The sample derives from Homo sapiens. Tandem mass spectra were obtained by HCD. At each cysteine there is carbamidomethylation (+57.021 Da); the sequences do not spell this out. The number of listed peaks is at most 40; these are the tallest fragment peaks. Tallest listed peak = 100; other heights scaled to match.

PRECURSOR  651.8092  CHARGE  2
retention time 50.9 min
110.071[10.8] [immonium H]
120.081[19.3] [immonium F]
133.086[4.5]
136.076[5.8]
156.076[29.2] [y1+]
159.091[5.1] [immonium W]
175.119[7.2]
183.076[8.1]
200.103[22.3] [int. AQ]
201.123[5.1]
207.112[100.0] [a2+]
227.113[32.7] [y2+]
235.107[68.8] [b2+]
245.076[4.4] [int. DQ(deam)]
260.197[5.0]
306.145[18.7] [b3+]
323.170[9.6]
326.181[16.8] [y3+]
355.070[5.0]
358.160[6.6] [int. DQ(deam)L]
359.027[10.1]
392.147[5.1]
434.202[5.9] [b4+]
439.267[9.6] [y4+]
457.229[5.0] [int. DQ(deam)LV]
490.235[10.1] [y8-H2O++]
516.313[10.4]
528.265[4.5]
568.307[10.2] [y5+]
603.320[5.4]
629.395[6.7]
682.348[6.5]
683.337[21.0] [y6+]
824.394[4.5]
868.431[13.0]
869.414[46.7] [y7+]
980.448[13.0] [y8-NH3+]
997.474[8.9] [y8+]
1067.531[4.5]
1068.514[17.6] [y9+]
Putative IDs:
1. SFAQWDQ(deam)LVAH (confidence 99%)
Mods: deamidation on Q7
Chemical formula: C60H83N15O18
Mass error: -0.2 ppm
Explained intensity: 80%
Backbone bonds with an ion: 9 of 10
From protein: DNA-binding protein REPIN1 (REPIN1, Q9BWE0)
Stretches of unproven order: S1-F2